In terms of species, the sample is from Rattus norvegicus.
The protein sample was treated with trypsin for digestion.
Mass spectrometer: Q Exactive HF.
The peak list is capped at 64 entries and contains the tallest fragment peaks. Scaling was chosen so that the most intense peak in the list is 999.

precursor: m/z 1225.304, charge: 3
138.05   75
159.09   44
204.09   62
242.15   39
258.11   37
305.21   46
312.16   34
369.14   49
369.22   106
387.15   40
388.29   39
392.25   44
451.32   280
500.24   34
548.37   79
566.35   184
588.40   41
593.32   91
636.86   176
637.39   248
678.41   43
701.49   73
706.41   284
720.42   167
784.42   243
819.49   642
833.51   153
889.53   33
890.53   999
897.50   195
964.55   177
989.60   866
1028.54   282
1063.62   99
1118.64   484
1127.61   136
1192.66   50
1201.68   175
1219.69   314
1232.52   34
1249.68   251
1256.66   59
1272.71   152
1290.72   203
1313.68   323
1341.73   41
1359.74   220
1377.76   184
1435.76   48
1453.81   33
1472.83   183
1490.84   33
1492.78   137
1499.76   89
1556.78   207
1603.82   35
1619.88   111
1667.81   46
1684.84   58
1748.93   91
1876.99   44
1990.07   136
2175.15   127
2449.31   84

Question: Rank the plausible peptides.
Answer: [+304.2071]-SSNLLAVETASLEEQLQGWGEVMLM[+15.9949]ADK[+304.2071] (almost certain, 99%)

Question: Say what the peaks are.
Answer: 451.32 [y1], 566.35 [y2], 637.39 [y3], 784.42 [y4], 897.50 [y5], 1028.54 [y6], 1127.61 [y7], 1256.66 [y8], 1313.68 [y9], 1499.76 [y10], 1556.78 [y11], 1684.84 [y12], 392.25 [b1], 593.32 [b3], 706.41 [b4], 819.49 [b5], 890.53 [b6], 989.60 [b7], 1118.64 [b8], 1219.69 [b9], 1290.72 [b10], 1377.76 [b11], 1490.84 [b12], 1619.88 [b13], 1748.93 [b14], 1876.99 [b15], 1990.07 [b16], 2175.15 [b18], 720.42 [y4-64], 833.51 [y5-64], 964.55 [y6-64], 1063.62 [y7-64], 1192.66 [y8-64], 1249.68 [y9-64], 1435.76 [y10-64], 1492.78 [y11-64], 1667.81 [y12-17], 1201.68 [b9-18], 1272.71 [b10-18], 1359.74 [b11-18], 1472.83 [b12-18], 678.41 [a4], 242.15 [int. QL], 258.11 [int. EQ], 369.14 [int. EEQ-18], 387.15 [int. EEQ], 500.24 [int. LEEQ], 159.09 [imm. W], 305.21 [tag ion]